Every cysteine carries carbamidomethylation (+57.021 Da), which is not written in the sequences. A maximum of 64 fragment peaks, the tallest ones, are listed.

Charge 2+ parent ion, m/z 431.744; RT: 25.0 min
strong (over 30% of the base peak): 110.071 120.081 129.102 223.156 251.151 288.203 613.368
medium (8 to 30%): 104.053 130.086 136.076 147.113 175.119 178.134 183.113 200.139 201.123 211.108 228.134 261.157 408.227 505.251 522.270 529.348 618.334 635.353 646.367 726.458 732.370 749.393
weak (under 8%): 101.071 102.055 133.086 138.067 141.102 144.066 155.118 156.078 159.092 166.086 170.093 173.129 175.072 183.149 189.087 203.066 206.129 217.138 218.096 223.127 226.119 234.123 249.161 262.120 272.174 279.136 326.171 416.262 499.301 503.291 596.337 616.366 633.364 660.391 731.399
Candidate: INLNFNK, secure, 99%
Modifications: none; Calculated mass: 861.4709 Da; Matched intensity: 27%; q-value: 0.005
Peak identities: y1 147.113 | y2 261.157 | y3 408.227 | y4 522.270 | y5 635.353 | y6 749.393 | b2 228.134 | y1-H2O 129.102 | y1-NH3 130.086 | y5-NH3 618.334 | y6-NH3 732.370 | b2-NH3 211.108 | a2 200.139 | imm(F) 120.081

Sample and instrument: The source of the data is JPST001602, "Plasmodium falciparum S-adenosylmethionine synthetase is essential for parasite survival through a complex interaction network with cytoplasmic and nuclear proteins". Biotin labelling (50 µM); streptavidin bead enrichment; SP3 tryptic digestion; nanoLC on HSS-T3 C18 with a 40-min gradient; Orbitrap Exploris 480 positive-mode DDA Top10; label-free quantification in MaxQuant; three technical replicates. Sample conditions: organism: Plasmodium falciparum; strain: NF54; extract: streptavidin pull-down of biotinylated proteins; method: nanoLC-MS/MS Orbitrap Exploris 480 DDA positive mode. enzyme=trypsin. Frag. method: HCD.